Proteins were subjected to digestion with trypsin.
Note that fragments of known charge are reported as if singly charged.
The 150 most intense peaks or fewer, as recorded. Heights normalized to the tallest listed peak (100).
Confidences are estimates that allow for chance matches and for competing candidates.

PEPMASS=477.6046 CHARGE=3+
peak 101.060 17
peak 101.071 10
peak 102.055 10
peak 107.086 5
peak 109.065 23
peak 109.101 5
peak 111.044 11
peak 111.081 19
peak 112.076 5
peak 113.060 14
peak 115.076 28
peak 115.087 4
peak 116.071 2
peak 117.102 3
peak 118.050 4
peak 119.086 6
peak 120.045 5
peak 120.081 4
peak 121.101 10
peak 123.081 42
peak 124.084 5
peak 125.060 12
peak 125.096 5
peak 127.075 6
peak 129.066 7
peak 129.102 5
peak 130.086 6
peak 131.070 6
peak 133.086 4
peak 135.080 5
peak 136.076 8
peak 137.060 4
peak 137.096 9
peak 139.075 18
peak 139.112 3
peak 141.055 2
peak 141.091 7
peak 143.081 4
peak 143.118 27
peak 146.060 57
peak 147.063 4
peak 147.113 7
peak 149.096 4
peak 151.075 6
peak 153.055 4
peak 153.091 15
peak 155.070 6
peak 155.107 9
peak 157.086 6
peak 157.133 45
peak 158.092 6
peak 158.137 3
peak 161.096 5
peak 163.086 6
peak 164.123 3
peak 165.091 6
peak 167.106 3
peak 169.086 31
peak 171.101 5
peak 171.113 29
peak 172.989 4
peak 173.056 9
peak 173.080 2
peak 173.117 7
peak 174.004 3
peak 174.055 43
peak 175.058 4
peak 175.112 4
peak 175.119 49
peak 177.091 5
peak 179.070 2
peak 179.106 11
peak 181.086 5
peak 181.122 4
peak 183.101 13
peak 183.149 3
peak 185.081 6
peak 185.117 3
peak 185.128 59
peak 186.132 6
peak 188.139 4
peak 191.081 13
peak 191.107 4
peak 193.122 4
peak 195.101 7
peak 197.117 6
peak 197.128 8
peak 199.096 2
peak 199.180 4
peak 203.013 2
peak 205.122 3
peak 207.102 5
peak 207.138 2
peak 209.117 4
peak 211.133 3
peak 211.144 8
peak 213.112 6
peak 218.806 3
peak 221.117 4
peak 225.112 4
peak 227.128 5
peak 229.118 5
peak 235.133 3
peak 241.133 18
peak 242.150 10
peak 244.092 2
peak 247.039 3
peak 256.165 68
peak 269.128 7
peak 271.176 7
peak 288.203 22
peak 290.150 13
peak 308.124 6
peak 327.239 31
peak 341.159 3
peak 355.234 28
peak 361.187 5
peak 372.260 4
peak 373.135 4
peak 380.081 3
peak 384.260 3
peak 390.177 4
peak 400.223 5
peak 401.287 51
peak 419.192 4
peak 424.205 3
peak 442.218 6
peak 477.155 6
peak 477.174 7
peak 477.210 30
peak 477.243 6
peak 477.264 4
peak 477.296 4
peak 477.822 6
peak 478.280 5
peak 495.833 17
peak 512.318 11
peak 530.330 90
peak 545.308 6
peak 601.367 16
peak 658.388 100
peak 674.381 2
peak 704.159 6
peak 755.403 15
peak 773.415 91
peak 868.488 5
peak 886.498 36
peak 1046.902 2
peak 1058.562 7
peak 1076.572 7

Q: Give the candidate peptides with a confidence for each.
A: IAAVW[+3.9949]LDGAELLR - 85%

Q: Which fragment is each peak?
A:
int(GA-CO) 101.07
imm(E) 102.06
int(AA-CO) 115.09
int(GA) 129.07
int(AA) 143.08
int(AV-CO) 143.12
a2 157.13
y1-NH3 158.09
a2 13C 158.14
int(AV) 171.11
int(DG) 173.06
y1 175.12
b2 185.13
b2 13C 186.13
int(LD) 229.12
int(AAV) 242.15
int(DGA) 244.09
b3 256.17
y2-NH3 271.18
y2 288.20
int(VW[+3.9949]) 290.15
a4 327.24
b4 355.23
int(AVW[+3.9949]) 361.19
int(DGAE) 373.14
y3-NH3 384.26
y3 401.29
int(W[+3.9949]LD) 419.19
y4-H2O 512.32
y4 530.33
b5 545.31
y5 601.37
b6 658.39
b7-H2O 755.40
b7 773.42
y8-H2O 868.49
y8 886.50
y9-H2O 1058.56
y9 1076.57